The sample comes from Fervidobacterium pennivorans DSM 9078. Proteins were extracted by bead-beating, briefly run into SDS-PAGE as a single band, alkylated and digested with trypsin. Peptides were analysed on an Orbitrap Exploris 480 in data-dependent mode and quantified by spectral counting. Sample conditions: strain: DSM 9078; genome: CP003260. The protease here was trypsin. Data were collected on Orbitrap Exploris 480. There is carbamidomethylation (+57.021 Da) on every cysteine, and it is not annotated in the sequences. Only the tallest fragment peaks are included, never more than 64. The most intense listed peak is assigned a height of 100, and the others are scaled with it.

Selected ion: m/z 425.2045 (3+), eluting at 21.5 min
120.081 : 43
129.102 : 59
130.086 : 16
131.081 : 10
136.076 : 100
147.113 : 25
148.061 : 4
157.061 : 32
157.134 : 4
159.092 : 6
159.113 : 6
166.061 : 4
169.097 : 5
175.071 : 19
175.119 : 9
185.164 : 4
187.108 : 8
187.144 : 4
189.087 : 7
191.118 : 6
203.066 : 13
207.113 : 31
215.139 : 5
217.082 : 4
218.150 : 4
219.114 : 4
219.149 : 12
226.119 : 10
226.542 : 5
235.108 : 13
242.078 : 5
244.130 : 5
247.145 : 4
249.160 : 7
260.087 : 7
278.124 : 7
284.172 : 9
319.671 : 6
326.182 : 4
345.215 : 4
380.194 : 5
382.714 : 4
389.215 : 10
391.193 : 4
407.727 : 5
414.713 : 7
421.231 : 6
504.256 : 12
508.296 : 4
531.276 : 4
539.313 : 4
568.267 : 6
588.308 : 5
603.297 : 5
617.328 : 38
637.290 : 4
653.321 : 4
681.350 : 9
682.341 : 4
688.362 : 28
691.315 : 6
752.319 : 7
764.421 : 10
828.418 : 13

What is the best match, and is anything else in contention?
{"SDGSVFLM[Oxidation]HHK": 0.99}

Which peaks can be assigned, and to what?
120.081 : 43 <imm. F>
129.102 : 59 <y1-H2O>
130.086 : 16 <y1-NH3>
131.081 : 10 <none>
136.076 : 100 <none>
147.113 : 25 <y1>
148.061 : 4 <none>
157.061 : 32 <none>
157.134 : 4 <none>
159.092 : 6 <none>
159.113 : 6 <none>
166.061 : 4 <none>
169.097 : 5 <none>
175.071 : 19 <a2>
175.119 : 9 <none>
185.164 : 4 <none>
187.108 : 8 <none>
187.144 : 4 <none>
189.087 : 7 <none>
191.118 : 6 <none>
203.066 : 13 <b2>
207.113 : 31 <none>
215.139 : 5 <none>
217.082 : 4 <none>
218.150 : 4 <none>
219.114 : 4 <none>
219.149 : 12 <none>
226.119 : 10 <internal GSV-H2O>
226.542 : 5 <none>
235.108 : 13 <none>
242.078 : 5 <b3-H2O>
244.130 : 5 <internal GSV>
247.145 : 4 <none>
249.160 : 7 <none>
260.087 : 7 <b3>
278.124 : 7 <none>
284.172 : 9 <y2>
319.671 : 6 <none>
326.182 : 4 <none>
345.215 : 4 <none>
380.194 : 5 <none>
382.714 : 4 <y6-CH4SO++>
389.215 : 10 <none>
391.193 : 4 <none>
407.727 : 5 <none>
414.713 : 7 <y6++>
421.231 : 6 <y3>
504.256 : 12 <none>
508.296 : 4 <none>
531.276 : 4 <none>
539.313 : 4 <none>
568.267 : 6 <y4>
588.308 : 5 <none>
603.297 : 5 <none>
617.328 : 38 <none>
637.290 : 4 <none>
653.321 : 4 <none>
681.350 : 9 <y5>
682.341 : 4 <none>
688.362 : 28 <none>
691.315 : 6 <none>
752.319 : 7 <none>
764.421 : 10 <y6-CH4SO>
828.418 : 13 <y6>

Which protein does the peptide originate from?
2-amino-4-hydroxy-6-hydroxymethyldihydropteridine diphosphokinase (Ferpe_2027, H9UEY1), residues 73 to 83.

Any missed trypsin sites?
Missed cleavages: none.